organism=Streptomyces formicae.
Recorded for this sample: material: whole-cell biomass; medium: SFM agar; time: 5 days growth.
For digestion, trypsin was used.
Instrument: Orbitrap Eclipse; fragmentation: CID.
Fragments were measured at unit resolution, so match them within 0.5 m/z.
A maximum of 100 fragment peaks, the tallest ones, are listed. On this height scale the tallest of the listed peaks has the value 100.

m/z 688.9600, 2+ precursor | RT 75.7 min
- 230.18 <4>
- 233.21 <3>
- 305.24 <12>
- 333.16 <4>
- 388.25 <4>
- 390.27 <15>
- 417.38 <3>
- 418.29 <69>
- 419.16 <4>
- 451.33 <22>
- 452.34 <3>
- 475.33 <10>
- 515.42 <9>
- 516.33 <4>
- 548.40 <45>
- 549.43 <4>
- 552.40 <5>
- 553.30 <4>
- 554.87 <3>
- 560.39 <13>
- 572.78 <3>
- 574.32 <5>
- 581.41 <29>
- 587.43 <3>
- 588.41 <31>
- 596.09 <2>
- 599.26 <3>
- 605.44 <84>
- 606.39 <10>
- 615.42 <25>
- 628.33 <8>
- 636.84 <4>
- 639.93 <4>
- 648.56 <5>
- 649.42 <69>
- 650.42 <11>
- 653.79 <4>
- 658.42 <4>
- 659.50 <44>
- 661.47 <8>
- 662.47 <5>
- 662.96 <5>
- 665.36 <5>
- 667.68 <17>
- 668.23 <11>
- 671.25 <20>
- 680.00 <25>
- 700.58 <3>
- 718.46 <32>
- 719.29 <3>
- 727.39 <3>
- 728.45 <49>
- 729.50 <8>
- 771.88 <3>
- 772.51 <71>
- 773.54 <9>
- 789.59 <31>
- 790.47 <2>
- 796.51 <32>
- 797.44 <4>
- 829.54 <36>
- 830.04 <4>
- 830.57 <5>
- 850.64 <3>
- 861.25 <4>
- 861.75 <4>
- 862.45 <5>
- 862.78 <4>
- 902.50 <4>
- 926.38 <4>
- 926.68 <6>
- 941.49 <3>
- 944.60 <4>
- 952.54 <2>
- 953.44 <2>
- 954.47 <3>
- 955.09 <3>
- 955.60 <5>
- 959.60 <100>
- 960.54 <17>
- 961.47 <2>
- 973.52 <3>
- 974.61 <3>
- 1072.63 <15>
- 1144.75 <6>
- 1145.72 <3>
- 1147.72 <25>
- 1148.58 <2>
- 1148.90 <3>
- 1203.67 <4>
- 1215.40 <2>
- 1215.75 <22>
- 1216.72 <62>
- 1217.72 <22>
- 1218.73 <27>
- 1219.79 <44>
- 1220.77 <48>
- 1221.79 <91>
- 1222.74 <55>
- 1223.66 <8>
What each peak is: [(451.33, "y1"), (548.40, "y2"), (605.44, "y3"), (718.46, "y4"), (789.59, "y5"), (959.60, "y7"), (418.29, "b1"), (475.33, "b2"), (588.41, "b3"), (659.50, "b4"), (772.51, "b5"), (829.54, "b6"), (926.68, "b7"), (587.43, "y3-H2O"), (390.27, "a1"), (560.39, "a3"), (680.00, "p-H2O++"), (419.16, "b1 isotope"), (452.34, "y1 isotope"), (549.43, "y2 isotope"), (606.39, "y3 isotope"), (719.29, "y4 isotope"), (773.54, "b5 isotope"), (790.47, "y5 isotope"), (960.54, "y7 isotope")]
Ranking:
1. (tmtpro)-IGLALGPK(tmtpro), 0.99
Chemical formula: C52[13C]14H115N11[15N]4O15; Cleavages seen: 7 of 7; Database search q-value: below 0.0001; Precursor neutral mass: 1375.905 Da